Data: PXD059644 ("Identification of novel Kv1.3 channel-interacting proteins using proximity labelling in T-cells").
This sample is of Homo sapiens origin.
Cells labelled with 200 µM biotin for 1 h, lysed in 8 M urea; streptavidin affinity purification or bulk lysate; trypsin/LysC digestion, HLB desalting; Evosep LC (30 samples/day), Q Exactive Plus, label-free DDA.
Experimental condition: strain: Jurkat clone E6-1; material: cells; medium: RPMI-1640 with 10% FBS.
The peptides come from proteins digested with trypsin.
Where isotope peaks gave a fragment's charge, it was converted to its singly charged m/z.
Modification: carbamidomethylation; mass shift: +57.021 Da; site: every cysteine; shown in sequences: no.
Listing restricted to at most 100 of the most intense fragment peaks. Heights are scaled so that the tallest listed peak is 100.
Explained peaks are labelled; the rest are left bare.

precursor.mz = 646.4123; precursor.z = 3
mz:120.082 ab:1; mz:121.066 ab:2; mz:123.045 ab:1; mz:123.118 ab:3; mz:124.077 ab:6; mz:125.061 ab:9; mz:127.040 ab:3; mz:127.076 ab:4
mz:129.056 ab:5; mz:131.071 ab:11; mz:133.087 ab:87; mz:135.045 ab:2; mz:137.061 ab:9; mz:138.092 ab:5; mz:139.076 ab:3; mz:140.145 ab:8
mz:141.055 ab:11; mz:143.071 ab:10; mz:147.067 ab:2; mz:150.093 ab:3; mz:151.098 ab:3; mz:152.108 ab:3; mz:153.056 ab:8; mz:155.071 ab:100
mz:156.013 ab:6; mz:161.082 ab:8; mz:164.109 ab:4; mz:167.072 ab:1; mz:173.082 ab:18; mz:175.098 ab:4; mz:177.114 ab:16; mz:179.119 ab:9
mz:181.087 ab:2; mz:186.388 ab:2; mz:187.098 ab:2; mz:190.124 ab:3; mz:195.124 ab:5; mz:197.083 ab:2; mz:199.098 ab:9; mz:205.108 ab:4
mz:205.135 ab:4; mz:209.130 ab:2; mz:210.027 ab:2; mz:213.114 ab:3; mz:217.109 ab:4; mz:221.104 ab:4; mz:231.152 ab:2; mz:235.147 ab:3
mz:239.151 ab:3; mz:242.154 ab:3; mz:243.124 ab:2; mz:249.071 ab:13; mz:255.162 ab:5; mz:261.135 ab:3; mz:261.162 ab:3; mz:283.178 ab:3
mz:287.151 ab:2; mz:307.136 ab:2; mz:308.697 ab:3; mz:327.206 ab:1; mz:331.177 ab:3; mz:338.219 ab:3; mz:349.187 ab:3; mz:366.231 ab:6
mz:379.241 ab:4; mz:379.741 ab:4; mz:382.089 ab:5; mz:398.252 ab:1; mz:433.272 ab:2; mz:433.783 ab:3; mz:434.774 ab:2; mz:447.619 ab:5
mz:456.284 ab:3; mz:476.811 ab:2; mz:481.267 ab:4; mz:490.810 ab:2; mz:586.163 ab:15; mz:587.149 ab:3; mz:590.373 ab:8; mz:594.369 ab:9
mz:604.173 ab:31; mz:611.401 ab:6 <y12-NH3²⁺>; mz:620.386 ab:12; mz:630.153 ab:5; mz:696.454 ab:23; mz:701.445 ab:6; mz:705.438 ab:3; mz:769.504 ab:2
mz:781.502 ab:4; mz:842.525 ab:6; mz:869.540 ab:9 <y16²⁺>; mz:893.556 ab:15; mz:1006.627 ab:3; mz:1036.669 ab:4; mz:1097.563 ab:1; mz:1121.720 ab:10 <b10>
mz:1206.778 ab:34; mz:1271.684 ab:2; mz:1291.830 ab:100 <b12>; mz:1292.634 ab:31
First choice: KALCLLLLPVLGLLVSSK
Match probability: 0.60
Lower-ranked matches: n/a
Neutral mass: 1936.215 Da